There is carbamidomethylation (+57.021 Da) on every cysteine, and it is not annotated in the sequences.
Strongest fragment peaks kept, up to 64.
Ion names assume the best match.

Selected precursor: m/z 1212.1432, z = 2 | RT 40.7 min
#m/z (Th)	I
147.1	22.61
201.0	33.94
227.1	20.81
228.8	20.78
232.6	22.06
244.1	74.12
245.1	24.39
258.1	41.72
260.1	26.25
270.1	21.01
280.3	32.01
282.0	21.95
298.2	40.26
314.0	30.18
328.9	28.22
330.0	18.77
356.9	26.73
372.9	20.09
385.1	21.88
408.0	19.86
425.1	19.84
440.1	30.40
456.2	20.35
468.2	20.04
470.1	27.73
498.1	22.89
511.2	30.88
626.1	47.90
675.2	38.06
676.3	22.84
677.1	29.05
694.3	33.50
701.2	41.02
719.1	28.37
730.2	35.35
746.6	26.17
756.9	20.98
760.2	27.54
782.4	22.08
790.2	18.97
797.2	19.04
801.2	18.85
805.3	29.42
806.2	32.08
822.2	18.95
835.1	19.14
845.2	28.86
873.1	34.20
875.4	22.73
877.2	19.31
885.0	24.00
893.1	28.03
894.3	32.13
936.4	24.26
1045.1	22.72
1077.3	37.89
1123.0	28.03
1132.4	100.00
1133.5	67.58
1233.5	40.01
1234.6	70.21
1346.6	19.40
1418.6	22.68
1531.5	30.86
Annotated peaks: 147.1 -> y1, 260.1 -> y2, 676.3 -> y6, 805.3 -> y7, 936.4 -> y8, 1132.4 -> y10, 1233.5 -> y11, 1346.6 -> y12, 201.0 -> b2, 314.0 -> b3, 385.1 -> b4, 730.2 -> b7, 893.1 -> b8, 1077.3 -> b10, 756.9 -> y14-H2O^2+, 468.2 -> b5-H2O, 1133.5 -> y10 isotope
Best candidate: AELATDEYLALTPVMEGFVILK
Match probability: 0.99
Molecular formula: C112H179N23O34S | Matched intensity: 30% | Bonds covered: 13 of 21 | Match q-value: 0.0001 | From protein: 26S proteasome non-ATPase regulatory subunit 2 (Rpn1, Q9VW54) | Stretches of unproven order: A1-E2, T5-E7, L9-A10, P13-V14, G17-I20

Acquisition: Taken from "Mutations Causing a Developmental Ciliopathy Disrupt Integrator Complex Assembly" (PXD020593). The study's record names Drosophila melanogaster and Homo sapiens. Sample details: strain: S2. The sample was digested using trypsin. The experiment used Orbitrap Fusion as its mass spectrometer. MS2 resolution: low (0.5 m/z tolerance).